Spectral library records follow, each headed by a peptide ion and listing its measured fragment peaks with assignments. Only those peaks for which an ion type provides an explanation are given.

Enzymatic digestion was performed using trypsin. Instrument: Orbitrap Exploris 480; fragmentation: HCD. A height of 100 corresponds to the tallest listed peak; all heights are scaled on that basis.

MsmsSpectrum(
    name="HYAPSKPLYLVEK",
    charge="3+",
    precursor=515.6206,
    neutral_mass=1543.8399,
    mzs=[129.1021, 130.0863, 136.0757, 141.1018, 147.1131, 157.0970, 169.0976, 183.1494, 185.0917, 198.1236, 211.1441, 216.1344, 229.1155, 249.1600, 258.1437, 273.1340, 276.1552, 277.1550, 301.1293, 313.1868, 333.6721, 354.1563, 372.1658, 374.2073, 375.2215, 382.1960, 384.2228, 390.2368, 391.2011, 431.2562, 487.2884, 488.3037, 520.2650, 529.2734, 538.2418, 556.2500, 585.8221, 587.3507, 622.8589, 651.3695, 684.3410, 764.4535, 861.5079, 1076.6333],
    intensities=[100, 15, 18, 4, 20, 2, 3, 20, 6, 5, 16, 13, 3, 5, 14, 28, 12, 7, 47, 14, 4, 34, 25, 17, 11, 3, 7, 3, 3, 20, 15, 12, 2, 3, 8, 8, 3, 9, 2, 24, 7, 18, 35, 3],
    assignment=["y1-H2O", "y1-NH3", "imm Y", "internal AP-CO", "y1", "internal PS-CO", "internal AP", "internal PL-CO", "internal PS", "internal SK-H2O", "internal PL", "internal SK", "internal VE", "internal LY-CO", "y2-H2O", "a2", "y2", "internal LY", "b2", "internal PSK", "b6-H2O++", "b3-H2O", "b3", "internal PLY", "y3", "b7-H2O++", "internal APSK", "internal LYL", "b7++", "y7++", "internal PLYL", "y4", "b9-H2O++", "b9++", "b5-H2O", "b5", "b10++", "y10++", "y11++", "y5", "b6", "y6", "y7", "y9"]
)
Confidence in the match: very high, 99%

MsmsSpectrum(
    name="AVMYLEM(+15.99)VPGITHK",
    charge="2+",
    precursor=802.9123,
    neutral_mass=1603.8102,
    mzs=[129.1023, 130.0861, 136.0760, 143.1180, 147.1133, 155.0817, 171.1131, 215.1397, 239.1128, 243.1342, 249.1580, 259.0740, 266.1608, 267.1164, 277.0857, 277.1553, 284.1707, 295.1108, 302.1532, 369.2134, 385.2203, 390.1708, 394.1816, 406.1975, 408.1942, 437.2203, 465.2179, 489.2346, 498.3017, 506.2733, 514.2643, 537.2404, 550.3103, 553.2313, 555.3226, 570.8092, 578.3018, 634.3692, 652.3789, 689.3328, 707.3499, 751.4453, 834.4818, 854.3765, 898.4822, 963.5256, 1009.5119, 1027.5245, 1076.6128, 1140.6069, 1239.6726, 1303.6759, 1434.6956],
    intensities=[13, 3, 17, 30, 8, 3, 35, 2, 8, 3, 9, 3, 6, 20, 3, 7, 17, 16, 38, 3, 19, 6, 3, 3, 7, 9, 12, 2, 3, 8, 2, 4, 3, 4, 5, 3, 3, 8, 100, 4, 5, 17, 9, 6, 19, 19, 6, 32, 17, 27, 9, 15, 6],
    assignment=["y1-H2O", "y1-NH3", "imm Y", "a2", "y1", "internal PG", "b2", "internal IT", "internal TH", "internal LE", "internal YL-CO", "internal EM(+15.99)-H2O", "y2-H2O", "internal MY-CO", "internal EM(+15.99)", "internal YL", "y2", "internal MY", "b3", "internal PGIT", "y3", "internal LEM(+15.99)", "internal VMY", "internal YLE", "internal MYL", "a4", "b4", "internal LEM(+15.99)V", "y4", "internal PGITH", "y9++", "internal MYLE", "a5", "internal YLEM(+15.99)", "y5", "y10++", "b5", "y6-H2O", "y6", "b6-H2O", "b6", "y7", "y8-CH4SO", "b7", "y8", "y9-CH4SO", "y9-H2O", "y9", "y10-CH4SO", "y10", "y11-CH4SO", "y11", "y12"]
)
Confidence in the match: very high, 99%

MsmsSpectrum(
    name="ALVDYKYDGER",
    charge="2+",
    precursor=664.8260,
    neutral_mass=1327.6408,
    mzs=[136.0757, 157.1336, 158.0929, 175.1194, 185.1285, 187.0717, 187.1076, 215.1024, 284.1966, 292.1649, 328.1874, 361.1827, 384.1877, 399.2234, 465.7187, 476.2066, 523.2302, 572.7664, 629.3125, 639.2726, 767.3680, 930.4310, 1027.4373, 1028.4275, 1045.4574, 1144.5258],
    intensities=[23, 97, 9, 44, 89, 4, 7, 8, 8, 11, 5, 58, 10, 16, 25, 16, 19, 33, 13, 66, 51, 58, 5, 6, 100, 51],
    assignment=["imm Y", "a2", "y1-NH3", "y1", "b2", "internal GE", "internal VD-CO", "internal VD", "b3", "internal YK", "internal LVD", "y3", "y6++", "b4", "y7++", "y4", "y8++", "y9++", "y10++", "y5", "y6", "y7", "y8-H2O", "y8-NH3", "y8", "y9"]
)
Confidence in the match: very high, 98%